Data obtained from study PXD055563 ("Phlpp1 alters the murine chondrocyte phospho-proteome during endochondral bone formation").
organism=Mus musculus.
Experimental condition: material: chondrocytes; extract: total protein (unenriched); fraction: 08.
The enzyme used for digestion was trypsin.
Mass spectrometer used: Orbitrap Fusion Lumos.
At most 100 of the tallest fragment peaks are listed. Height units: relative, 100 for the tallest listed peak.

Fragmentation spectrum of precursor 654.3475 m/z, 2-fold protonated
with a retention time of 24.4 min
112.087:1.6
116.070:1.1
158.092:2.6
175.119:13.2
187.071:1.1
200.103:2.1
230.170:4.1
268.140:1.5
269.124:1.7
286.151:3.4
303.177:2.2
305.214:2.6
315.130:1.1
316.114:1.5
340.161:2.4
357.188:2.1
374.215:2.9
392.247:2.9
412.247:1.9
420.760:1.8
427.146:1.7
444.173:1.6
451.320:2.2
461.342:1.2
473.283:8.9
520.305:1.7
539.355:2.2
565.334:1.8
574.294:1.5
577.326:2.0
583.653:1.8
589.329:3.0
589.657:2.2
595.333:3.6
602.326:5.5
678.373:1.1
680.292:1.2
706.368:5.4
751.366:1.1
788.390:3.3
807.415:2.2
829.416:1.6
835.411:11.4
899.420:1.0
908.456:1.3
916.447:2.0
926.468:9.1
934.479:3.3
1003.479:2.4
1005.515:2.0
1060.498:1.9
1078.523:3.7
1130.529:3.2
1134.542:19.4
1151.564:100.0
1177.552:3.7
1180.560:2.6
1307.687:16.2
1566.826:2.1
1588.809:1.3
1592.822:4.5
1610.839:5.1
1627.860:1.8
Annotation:
imm. R-NH3: 112.087
y1-NH3+: 158.092
y1+: 175.119
y2-NH3+: 286.151
y2+: 303.177
cleaved tag: 305.214
internal QGE: 315.130
internal GEE: 316.114
y3-NH3+: 357.188
y3+: 374.215
b1+: 392.247
internal QGEE: 444.173
y4+: 473.283
b2+: 520.305
b3+: 577.326
y5+: 602.326
a4+: 678.373
b4+: 706.368
y7+: 788.390
a5+: 807.415
b5+: 835.411
y8-NH3+: 899.420
y8+: 916.447
b6+: 934.479
b7+: 1005.515
precursor+: 1307.687
Hits: {"(tmtpro)-SQGEEVAQR": 0.99}
Modifications: a TMTpro tag on the N-terminus | Elemental formula: C47[13C]7H91N15[15N]2O20 | Precursor mass error: +0.2 ppm | Protein: Lamin-B1 (Lmnb1, P14733) | Location: 535-543 | Peptide ends: one end was not made by the enzyme